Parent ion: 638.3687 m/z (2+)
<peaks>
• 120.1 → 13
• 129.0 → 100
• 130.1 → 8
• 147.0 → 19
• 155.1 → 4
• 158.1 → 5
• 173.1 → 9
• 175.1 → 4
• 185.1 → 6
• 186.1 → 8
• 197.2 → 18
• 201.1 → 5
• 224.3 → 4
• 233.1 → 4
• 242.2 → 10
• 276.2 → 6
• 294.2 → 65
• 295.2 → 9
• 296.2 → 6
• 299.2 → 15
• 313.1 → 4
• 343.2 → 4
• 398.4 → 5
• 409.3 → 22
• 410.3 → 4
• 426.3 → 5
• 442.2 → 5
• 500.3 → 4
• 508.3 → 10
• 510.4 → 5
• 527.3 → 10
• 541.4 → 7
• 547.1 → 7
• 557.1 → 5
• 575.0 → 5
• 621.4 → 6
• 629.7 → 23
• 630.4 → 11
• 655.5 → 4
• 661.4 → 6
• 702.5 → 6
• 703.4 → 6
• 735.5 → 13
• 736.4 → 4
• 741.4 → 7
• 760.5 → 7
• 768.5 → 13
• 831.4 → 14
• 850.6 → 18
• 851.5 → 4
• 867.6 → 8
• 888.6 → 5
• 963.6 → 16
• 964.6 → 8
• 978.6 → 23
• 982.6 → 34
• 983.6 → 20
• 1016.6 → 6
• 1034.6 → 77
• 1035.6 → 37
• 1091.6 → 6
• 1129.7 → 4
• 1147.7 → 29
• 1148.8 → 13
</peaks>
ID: KIALDNIVDFK
Match confidence: 0.99
PTMs: none | Calculated mass: 1274.7234 Da | Matched intensity: 69% | Protein match: PpiC-type peptidyl-prolyl cis-trans isomerase (Ccel_0751, B8I7X2) | Precursor neutral mass: 1274.723 Da | Order not fixed by the main ion series: none
Fragment annotation: 120.1 imm. F, 129.0 y1-H2O+, 147.0 y1+, 224.3 b2-H2O+, 242.2 b2+, 276.2 y2-H2O+, 294.2 y2+, 398.4 a4+, 409.3 y3+ or b4-NH3+, 426.3 b4+, 508.3 y4+, 541.4 b5+, 621.4 y5+, 629.7 p-H2O++, 655.5 b6+, 735.5 y6+, 736.4 y6+ isotope, 768.5 b7+, 850.6 y7+ or b8-NH3+, 867.6 b8+, 963.6 y8+, 982.6 b9+, 983.6 b9+ isotope, 1016.6 y9-H2O+, 1034.6 y9+, 1035.6 y9+ isotope, 1147.7 y10+, 1148.8 y10+ isotope

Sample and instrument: Recorded for this sample: organism: Ruminiclostridium cellulolyticum + Desulfovibrio vulgaris + Methanospirillum hungatei + Methanosaeta concilii; strain: H10 + Hildenborough + JF-1 + GP6; material: cells (quad-culture cell pellet); medium: modified VM medium with 10 g/L cellulose. The protease used was trypsin. Instrument: LTQ Orbitrap Elite, HCD. Expect fragment mass errors of up to 0.5 m/z.